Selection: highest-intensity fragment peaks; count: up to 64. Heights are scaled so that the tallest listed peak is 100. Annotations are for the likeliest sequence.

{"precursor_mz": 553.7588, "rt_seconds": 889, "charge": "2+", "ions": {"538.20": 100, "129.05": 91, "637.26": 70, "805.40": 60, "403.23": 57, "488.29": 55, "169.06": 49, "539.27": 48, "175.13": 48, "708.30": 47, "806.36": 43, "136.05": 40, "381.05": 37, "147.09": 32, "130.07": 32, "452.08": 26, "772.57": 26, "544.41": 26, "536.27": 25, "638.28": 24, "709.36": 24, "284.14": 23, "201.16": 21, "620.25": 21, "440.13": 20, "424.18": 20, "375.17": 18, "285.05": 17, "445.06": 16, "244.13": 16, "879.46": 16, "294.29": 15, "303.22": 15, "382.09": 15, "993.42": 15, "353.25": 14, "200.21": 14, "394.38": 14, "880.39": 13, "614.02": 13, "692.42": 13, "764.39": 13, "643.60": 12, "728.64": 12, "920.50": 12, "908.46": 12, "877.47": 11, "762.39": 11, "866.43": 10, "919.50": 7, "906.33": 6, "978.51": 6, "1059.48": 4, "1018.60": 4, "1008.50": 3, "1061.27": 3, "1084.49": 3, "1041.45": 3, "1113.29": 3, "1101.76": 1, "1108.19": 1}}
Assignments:
175.13  y1 +R
375.17  y3 +AE
538.20  y4 +Y
637.26  y5 +V
708.30  y6 +A
805.40  y7 +P
403.23  y7^2+
920.50  y8 +D
620.25  y5-NH3
169.06  b2-H2O
284.14  b3-H2O
381.05  b4-H2O
452.08  b5-H2O
136.05  imm Y
539.27  y4 isotope
638.28  y5 isotope
709.36  y6 isotope
Candidate: EGDPAVYAER
P(correct): 0.99
Modified residues: none
Chemical formula: C47H71N13O18
Error: -0.9 ppm
Matched intensity: 49%
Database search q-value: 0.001
Measured neutral mass: 1105.503 Da
Stretches of unproven order: E1-G2, A8-E9

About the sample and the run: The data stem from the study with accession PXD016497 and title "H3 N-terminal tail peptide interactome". The sample was sourced from Xenopus laevis. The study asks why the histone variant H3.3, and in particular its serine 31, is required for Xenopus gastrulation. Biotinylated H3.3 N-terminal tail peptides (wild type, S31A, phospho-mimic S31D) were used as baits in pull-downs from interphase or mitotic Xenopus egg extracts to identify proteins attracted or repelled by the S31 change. Experimental condition: material: egg extract; extract: biotinylated H3.3 N-terminal tail peptide pull-down, streptavidin beads. Enzymatic digestion was performed using trypsin. Fragmentation: HCD; instrument: Orbitrap Fusion. The fragment scans are low resolution (about ±0.5 m/z).